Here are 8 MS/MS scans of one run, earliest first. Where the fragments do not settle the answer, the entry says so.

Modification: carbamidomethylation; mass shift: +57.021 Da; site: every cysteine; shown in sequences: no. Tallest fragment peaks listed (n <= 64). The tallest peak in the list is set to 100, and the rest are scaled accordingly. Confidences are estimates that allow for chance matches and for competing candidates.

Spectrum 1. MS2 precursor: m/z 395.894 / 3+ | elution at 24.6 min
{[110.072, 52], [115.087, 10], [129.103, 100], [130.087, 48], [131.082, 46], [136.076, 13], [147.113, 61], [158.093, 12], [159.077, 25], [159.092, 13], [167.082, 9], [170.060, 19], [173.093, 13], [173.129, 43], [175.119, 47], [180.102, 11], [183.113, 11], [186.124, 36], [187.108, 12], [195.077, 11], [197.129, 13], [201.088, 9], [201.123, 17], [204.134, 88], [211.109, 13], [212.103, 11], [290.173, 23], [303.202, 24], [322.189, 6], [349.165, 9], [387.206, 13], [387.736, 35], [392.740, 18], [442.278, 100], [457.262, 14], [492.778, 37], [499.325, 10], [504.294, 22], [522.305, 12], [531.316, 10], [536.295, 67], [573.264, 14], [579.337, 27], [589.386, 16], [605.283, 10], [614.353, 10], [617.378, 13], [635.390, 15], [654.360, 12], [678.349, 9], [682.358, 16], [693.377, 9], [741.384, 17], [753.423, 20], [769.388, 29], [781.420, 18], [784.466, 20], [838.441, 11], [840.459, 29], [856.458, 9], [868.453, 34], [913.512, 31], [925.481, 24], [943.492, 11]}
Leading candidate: LSAEERPVVGK via the M+1 peak
Conf.: 0.99
Competing matches: none
PTMs: none
Intensity explained: 41%
Bonds covered: 8 of 10
Order taken from the database: E5-R6, P7-V8
Matched peaks: {"129.10": "y1-18", "130.09": "y1-17", "147.11": "y1", "173.13": "a2", "183.11": "b2-18", "186.12": "y2-18", "187.11": "y2-17", "201.12": "b2", "204.13": "y2", "303.20": "y3", "392.74": "y7(2+)", "457.26": "y8(2+)", "492.78": "y9(2+)", "499.33": "y5", "536.30": "y10(2+)", "784.47": "y7", "913.51": "y8"}

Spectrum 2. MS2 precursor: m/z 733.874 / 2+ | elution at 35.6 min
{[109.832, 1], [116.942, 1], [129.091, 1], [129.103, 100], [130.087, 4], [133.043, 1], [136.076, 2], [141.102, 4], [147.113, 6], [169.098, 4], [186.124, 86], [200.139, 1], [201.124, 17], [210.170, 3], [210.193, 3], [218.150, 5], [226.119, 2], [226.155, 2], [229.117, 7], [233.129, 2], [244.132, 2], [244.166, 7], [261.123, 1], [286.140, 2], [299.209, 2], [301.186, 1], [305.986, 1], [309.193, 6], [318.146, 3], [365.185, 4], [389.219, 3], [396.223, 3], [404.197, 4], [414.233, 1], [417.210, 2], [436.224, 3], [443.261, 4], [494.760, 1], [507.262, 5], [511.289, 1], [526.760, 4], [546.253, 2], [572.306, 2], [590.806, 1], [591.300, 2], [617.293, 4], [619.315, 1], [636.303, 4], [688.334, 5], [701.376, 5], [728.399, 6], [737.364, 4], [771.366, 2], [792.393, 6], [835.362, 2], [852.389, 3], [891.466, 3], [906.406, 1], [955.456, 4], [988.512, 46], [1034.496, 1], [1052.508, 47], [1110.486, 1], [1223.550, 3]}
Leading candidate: DLGKPYGVEAAM[Oxidation]AK via the M+1 peak
Conf.: 0.99
Competing matches: none
PTMs: oxidation on M12
Intensity explained: 67%
Bonds covered: 11 of 13
Order taken from the database: D1-L2, G7-V8
Matched peaks: {"129.10": "y1-18", "130.09": "y1-17", "136.08": "immonium Y", "147.11": "y1", "200.14": "y2-18", "201.12": "a2", "218.15": "y2", "229.12": "b2", "286.14": "b3", "299.21": "int. LGK", "301.19": "y3-64", "318.15": "int. PYG", "365.19": "y3", "389.22": "int. KPY", "396.22": "b4-18", "414.23": "b4", "417.21": "int. PYGV", "436.22": "y4", "443.26": "y5-64", "494.76": "y10-64(2+)", "507.26": "y5", "511.29": "b5", "526.76": "y10(2+)", "546.25": "int. PYGVE", "572.31": "y6-64", "590.81": "y11(2+)", "617.29": "int. PYGVEA", "619.32": "y12(2+)", "636.30": "y6", "701.38": "precursor-64(2+)", "728.40": "y8-64", "792.39": "y8", "955.46": "y9", "988.51": "y10-64", "1034.50": "y10-18", "1052.51": "y10"}

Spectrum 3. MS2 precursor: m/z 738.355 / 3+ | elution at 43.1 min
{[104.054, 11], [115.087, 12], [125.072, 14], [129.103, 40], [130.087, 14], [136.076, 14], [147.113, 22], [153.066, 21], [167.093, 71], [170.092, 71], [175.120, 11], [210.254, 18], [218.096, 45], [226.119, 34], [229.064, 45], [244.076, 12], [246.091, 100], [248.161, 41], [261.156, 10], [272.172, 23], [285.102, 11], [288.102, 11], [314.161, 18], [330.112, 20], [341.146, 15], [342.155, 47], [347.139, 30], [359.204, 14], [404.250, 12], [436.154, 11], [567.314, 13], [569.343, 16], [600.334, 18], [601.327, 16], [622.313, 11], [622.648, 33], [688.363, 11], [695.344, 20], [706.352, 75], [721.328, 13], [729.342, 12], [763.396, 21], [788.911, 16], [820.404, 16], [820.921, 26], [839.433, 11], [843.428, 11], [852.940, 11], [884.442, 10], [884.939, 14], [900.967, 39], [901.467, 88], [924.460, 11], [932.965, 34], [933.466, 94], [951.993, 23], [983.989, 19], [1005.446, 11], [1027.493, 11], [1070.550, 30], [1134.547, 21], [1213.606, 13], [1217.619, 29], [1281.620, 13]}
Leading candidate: NMTPQDTLQRPN[Deamidated]TM[Oxidation]YGVTK via the M+1 peak
Conf.: 0.55
Competing matches: NMTPQDTLQRPNTM[Oxidation]YGVTK via the M+2 peak 0.20; NMTPQ[Deamidated]DTLQRPNTM[Oxidation]YGVTK via the M+1 peak 0.05
Matched peaks (best match): {"104.05": "immonium M", "129.10": "y1-18", "130.09": "y1-17", "136.08": "immonium Y", "147.11": "y1", "218.10": "a2", "229.06": "b2-17", "246.09": "b2", "248.16": "y2", "330.11": "b3-17", "341.15": "int. PQD", "347.14": "b3", "404.25": "y4", "567.31": "y5", "763.40": "y13(2+)", "884.94": "y15(2+)", "924.46": "y16-18(2+)", "933.47": "y16(2+)", "983.99": "y17(2+)", "1027.49": "y9"}

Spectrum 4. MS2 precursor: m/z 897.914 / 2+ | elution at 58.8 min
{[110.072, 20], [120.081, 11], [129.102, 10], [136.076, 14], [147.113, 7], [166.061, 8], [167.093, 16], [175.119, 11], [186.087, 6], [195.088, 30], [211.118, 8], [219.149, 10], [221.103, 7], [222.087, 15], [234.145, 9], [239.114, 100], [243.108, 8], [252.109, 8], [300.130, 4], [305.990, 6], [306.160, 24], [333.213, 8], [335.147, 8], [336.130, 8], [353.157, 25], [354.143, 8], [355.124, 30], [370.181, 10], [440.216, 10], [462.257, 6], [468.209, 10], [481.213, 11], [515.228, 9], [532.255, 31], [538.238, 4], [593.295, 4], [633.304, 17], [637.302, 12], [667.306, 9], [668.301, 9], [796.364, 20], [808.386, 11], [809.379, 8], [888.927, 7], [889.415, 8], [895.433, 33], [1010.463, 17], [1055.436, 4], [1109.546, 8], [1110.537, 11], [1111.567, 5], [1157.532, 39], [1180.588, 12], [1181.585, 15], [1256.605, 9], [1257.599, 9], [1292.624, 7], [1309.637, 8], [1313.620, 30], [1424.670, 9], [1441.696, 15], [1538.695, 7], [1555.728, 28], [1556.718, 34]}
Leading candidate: THNQGVFDVYTPEMR via the M+1 peak
Conf.: 0.99
Competing matches: none
PTMs: none
Intensity explained: 62%
Bonds covered: 12 of 14
Order taken from the database: T1-H2, P12-E13
Matched peaks: {"110.07": "immonium H", "120.08": "immonium F", "136.08": "immonium Y", "175.12": "y1", "186.09": "int. QG", "211.12": "a2", "221.10": "b2-18", "239.11": "b2", "243.11": "int. NQ", "252.11": "int. HN", "300.13": "int. NQG", "306.16": "y2", "335.15": "b3-18", "336.13": "b3-17", "353.16": "b3", "481.21": "b4", "515.23": "y4-17", "532.26": "y4", "538.24": "b5", "633.30": "y5", "637.30": "b6", "796.36": "y6", "895.43": "y7", "1010.46": "y8", "1157.53": "y9", "1256.61": "y10", "1257.60": "y10 M+1", "1313.62": "y11", "1538.70": "y13-17", "1555.73": "y13", "1556.72": "y13 M+1"}

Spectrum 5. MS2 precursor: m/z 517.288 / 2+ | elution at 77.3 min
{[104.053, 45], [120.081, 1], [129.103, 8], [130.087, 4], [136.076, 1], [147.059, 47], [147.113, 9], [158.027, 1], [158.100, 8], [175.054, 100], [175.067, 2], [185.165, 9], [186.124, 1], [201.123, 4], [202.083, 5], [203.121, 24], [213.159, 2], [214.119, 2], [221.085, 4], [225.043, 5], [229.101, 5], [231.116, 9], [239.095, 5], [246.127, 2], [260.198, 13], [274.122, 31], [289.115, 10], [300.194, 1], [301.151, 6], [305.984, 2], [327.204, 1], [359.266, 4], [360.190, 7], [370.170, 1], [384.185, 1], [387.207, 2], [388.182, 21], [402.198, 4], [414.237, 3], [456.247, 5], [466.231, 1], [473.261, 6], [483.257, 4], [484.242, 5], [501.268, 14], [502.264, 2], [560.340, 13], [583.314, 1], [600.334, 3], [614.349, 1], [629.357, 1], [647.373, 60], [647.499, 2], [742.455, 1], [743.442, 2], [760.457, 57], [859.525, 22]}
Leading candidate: [Carbamyl]-MVISSNVLK
Conf.: 0.85
Competing matches: none
PTMs: carbamylation on the N-terminus
Intensity explained: 80%
Bonds covered: 7 of 8
Order taken from the database: S5-N6
Matched peaks: {"104.05": "immonium M", "129.10": "y1-18", "130.09": "y1-17", "147.06": "a1", "147.11": "y1", "175.05": "b1", "185.17": "int. VI-28", "186.12": "int. NV-28", "201.12": "int. IS", "202.08": "int. SN", "213.16": "int. VI", "214.12": "int. NV", "246.13": "a2", "260.20": "y2", "274.12": "b2", "289.12": "int. SSN", "300.19": "int. VIS", "301.15": "int. SNV", "327.20": "int. NVL", "359.27": "y3", "387.21": "b3", "388.18": "int. SSNV", "402.20": "int. ISSN", "414.24": "int. SNVL", "560.34": "y5", "629.36": "y6-18", "647.37": "y6", "760.46": "y7", "859.53": "y8"}

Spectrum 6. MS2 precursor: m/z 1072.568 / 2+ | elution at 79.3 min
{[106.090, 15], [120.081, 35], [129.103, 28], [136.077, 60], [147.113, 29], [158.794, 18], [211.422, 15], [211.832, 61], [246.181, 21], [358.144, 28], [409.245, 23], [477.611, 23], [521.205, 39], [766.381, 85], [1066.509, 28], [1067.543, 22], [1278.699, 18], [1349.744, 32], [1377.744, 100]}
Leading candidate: EIRPNINNDLVVPMEYVK via the M+1 peak
Conf.: 0.90
Competing matches: none
PTMs: none
Intensity explained: 67%
Bonds covered: 6 of 17
Order taken from the database: E1-D9, L10-V11, P13-E15
Matched peaks: {"129.10": "y1-18", "136.08": "immonium Y", "147.11": "y1", "246.18": "y2", "358.14": "int. PME", "409.25": "y3", "521.21": "int. PMEY", "766.38": "y6", "1066.51": "b9", "1278.70": "b11", "1377.74": "b12"}

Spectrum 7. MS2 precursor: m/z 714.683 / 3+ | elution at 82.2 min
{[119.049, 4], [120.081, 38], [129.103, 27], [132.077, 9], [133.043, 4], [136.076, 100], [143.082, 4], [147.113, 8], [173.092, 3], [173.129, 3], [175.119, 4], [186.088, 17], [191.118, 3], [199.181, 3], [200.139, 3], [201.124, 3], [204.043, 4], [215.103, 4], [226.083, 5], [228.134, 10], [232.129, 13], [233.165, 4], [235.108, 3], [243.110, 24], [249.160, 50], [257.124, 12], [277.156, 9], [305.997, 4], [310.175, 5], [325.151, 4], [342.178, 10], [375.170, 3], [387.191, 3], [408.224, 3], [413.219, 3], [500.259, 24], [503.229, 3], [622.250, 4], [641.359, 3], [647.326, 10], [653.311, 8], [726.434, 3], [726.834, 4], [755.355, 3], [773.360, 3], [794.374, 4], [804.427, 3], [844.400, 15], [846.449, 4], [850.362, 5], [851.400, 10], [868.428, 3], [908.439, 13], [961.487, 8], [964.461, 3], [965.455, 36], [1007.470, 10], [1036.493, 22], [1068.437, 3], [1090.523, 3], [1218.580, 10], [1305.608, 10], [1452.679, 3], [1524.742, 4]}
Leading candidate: YINQVAFSGAEDFFNKYK via the M+1 peak
Conf.: 0.95
Competing matches: none
PTMs: none
Intensity explained: 53%
Bonds covered: 9 of 17
Order taken from the database: Y1-I2, N3-A6, G9-A10, F13-K16
Matched peaks: {"120.08": "immonium F", "129.10": "y1-18", "136.08": "immonium Y", "147.11": "y1", "200.14": "int. IN-28", "228.13": "int. IN", "235.11": "int. FS", "243.11": "int. NQ", "249.16": "a2", "277.16": "b2", "310.18": "y2", "342.18": "int. NQV", "653.31": "y11(2+)", "726.83": "y12(2+)", "846.45": "y6", "961.49": "y7", "1090.52": "y8", "1218.58": "y10", "1305.61": "y11", "1452.68": "y12"}

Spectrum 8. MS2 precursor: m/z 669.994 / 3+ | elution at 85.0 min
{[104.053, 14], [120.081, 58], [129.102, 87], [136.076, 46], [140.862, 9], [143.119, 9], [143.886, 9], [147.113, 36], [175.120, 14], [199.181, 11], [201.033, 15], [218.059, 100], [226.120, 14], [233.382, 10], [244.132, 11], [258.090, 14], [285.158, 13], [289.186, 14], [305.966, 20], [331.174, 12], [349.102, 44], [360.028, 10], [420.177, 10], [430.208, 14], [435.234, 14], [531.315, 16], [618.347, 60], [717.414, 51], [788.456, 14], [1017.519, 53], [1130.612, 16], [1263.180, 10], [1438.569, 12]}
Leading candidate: GCMVGGPFAIDNAVSLEAAK via the M+1 peak
Conf.: 0.99
Competing matches: none
PTMs: only the fixed ones
Intensity explained: 68%
Bonds covered: 10 of 19
Order taken from the database: G1-C2, V4-A9, D11-N12, L16-E17
Matched peaks: {"104.05": "immonium M", "120.08": "immonium F", "129.10": "y1-18", "147.11": "y1", "218.06": "b2", "285.16": "int. NAV", "289.19": "y3", "349.10": "b3", "531.32": "y5", "618.35": "y6", "717.41": "y7", "788.46": "y8", "1017.52": "y10", "1130.61": "y11"}

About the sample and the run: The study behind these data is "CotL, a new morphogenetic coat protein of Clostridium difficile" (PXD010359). This sample is of Clostridioides difficile 630 origin. Sample details: strain: 630; material: spores; extract: total spore proteins, urea 8 M. Protein cleavage by trypsin. For these measurements the instrument was Q Exactive HF and fragmentation was done by HCD.